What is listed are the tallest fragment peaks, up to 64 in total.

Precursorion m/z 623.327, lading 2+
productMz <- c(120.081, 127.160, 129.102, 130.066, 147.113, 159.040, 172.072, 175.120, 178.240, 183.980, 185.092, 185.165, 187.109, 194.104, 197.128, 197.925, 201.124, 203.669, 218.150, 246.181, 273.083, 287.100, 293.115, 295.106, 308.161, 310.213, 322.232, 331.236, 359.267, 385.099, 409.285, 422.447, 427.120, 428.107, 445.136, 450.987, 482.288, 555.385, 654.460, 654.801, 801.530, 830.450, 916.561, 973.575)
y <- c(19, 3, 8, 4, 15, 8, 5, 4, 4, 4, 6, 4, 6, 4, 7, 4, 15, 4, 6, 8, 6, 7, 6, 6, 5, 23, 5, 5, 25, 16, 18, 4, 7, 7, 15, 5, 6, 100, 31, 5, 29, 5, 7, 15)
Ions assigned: 147.113 = y(1) +K; 246.181 = y(2) +V; 359.267 = y(3) +L; 555.385 = y(5) +PV; 654.460 = y(6) +V; 801.530 = y(7) +F; 916.561 = y(8) +D; 973.575 = y(9) +G; 159.040 = b(1) +(+43.01)-D; 273.083 = b(2) +N; 445.136 = b(4) +GD; 129.102 = y(1)-H2O; 427.120 = b(4)-H2O; 428.107 = b(4)-NH3; 172.072 = int NG; 197.128 = int VP; 287.100 = int NGD; 310.213 = int PVL; 409.285 = int VPVL; 120.081 = imm(F)
Hits:
1. (+43.01)-DNGDFVPVLVK [0.85]
Monoisotopic mass: 1244.6401 Da
Bonds covered: 9 of 10
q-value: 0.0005
Species: Trichoplusia ni
Order taken from the database: P7-V8

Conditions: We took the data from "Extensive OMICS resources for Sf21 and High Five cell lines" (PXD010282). Species listed for the study: Spodoptera frugiperda and Trichoplusia ni. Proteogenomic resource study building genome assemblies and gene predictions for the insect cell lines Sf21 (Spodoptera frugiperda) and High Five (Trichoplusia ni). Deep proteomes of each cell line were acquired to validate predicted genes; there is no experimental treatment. Conditions of this sample: strain: High Five; material: cells; extract: tryptic peptides, high pH reversed-phase prefractionated; method: MaxQuant Andromeda peak list, HCD FTMS. Proteins were proteolysed with trypsin. The software merged each recognised isotope cluster into one peak at charge 1.